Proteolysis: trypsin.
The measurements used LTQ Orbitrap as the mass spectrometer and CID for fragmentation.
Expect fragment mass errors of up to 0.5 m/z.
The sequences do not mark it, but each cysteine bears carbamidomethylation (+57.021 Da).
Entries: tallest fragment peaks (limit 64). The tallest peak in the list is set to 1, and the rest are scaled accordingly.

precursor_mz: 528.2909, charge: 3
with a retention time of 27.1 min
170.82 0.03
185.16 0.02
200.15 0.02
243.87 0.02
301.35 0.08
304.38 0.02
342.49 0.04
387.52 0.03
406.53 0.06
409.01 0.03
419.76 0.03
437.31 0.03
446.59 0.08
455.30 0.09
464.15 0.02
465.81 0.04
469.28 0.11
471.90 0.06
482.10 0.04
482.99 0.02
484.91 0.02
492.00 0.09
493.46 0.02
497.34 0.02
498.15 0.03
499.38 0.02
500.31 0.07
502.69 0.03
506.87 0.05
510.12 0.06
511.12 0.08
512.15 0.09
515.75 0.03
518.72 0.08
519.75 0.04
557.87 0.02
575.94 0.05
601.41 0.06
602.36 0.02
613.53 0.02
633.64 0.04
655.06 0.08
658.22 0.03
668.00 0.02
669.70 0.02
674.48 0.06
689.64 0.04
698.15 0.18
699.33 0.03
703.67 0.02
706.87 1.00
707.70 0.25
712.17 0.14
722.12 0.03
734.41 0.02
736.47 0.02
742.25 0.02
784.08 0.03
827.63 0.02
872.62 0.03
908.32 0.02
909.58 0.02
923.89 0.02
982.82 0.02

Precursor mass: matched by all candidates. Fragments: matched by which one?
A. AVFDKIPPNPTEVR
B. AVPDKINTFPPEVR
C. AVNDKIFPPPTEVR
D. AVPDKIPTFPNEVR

Pick A, AVFDKIPPNPTEVR.

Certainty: 99%
Assignments: 301.35 -> y5(2+); 455.30 -> y8(2+); 492.00 -> b9(2+); 512.15 -> y9(2+); 575.94 -> y10(2+); 601.41 -> y5; 602.36 -> y5+i; 674.48 -> b6; 698.15 -> y12-H2O(2+) or y6-NH3; 706.87 -> y12(2+); 909.58 -> y8